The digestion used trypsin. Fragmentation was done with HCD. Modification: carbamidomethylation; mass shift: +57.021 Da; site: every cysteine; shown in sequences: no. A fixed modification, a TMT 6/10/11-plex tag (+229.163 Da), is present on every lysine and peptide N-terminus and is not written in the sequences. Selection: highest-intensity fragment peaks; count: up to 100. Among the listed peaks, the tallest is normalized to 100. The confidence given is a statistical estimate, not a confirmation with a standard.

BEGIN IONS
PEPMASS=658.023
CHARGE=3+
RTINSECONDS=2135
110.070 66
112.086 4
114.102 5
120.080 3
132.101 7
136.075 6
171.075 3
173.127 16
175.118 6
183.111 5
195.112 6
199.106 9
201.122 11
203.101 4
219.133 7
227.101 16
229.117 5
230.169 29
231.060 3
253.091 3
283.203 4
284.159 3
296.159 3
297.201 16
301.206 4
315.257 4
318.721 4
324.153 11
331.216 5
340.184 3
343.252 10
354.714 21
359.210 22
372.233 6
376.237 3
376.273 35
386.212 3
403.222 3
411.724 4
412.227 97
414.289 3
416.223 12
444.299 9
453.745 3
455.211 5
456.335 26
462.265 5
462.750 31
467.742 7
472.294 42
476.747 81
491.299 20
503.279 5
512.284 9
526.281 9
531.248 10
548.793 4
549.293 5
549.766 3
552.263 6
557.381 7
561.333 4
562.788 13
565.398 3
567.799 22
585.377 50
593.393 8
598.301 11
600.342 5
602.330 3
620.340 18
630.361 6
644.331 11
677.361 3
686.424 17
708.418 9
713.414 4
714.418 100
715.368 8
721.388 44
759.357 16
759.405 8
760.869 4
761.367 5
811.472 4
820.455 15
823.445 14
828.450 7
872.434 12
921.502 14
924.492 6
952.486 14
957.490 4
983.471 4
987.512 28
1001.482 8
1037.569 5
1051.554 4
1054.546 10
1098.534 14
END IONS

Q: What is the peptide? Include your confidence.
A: ILHDDEVTVTEDK
Confidence: 99%

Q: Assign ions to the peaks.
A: y1+ (376.273), y2+ (491.299), y3+ (620.340), y4+ (721.388), y5+ (820.455), y6+ (921.502), b1+ (343.252), b2+ (456.335), b3+ (593.393), b3++ (297.201), b4+ (708.418), b4++ (354.714), b5+ (823.445), b5++ (412.227), b6+ (952.486), b6++ (476.747), b7+ (1051.554), b7++ (526.281), y3-H2O+ (602.330), b5-H2O++ (403.222), b6-H2O++ (467.742), b8-H2O++ (567.799), a1+ (315.257), a3+ (565.398), a6+ (924.492), int VT-CO (173.127), int VT-H2O (183.111), int VT (201.122), int EV (229.117), int DD (231.060), int HD (253.091), Imm-H (110.070), intact tag (230.169)

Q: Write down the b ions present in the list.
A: b1, b2, b3, b4, b5, b6 and b7.

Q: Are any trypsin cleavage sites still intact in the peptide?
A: Zero.

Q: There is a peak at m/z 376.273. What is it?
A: At m/z 376.273 the ion is y1+, which denotes the last residue (K), charge 1+.